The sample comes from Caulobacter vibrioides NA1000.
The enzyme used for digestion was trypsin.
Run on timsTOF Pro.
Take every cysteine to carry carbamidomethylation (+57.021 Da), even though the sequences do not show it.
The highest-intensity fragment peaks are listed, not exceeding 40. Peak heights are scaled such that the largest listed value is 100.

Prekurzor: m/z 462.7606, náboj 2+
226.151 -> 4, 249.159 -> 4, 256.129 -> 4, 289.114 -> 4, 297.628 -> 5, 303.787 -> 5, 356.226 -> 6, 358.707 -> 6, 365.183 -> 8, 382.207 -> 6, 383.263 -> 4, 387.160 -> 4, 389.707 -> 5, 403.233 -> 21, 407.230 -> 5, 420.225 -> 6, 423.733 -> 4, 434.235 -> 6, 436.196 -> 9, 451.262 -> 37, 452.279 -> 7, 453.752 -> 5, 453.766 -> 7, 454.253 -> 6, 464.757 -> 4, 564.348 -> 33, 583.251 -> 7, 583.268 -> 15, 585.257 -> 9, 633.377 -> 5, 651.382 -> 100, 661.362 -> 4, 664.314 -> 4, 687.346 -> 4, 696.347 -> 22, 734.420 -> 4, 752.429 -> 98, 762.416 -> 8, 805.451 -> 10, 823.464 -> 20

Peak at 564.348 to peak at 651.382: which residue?
A residue mass of 87.032, that of serine (S), matches the observed gap of 87.034.

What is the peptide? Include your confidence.
TATSLYIR
P(correct): 99%

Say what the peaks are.
| m/z | ion |
|---|---|
| 256.13 | b3-H2O |
| 403.23 | y7-H2O^2 |
| 434.24 | y3-NH3 |
| 451.26 | y3 |
| 453.75 | prec-H2O^2 |
| 454.25 | prec-NH3^2 |
| 564.35 | y4 |
| 633.38 | y5-H2O |
| 651.38 | y5 |
| 734.42 | y6-H2O |
| 752.43 | y6 |
| 805.45 | y7-H2O |
| 823.46 | y7 |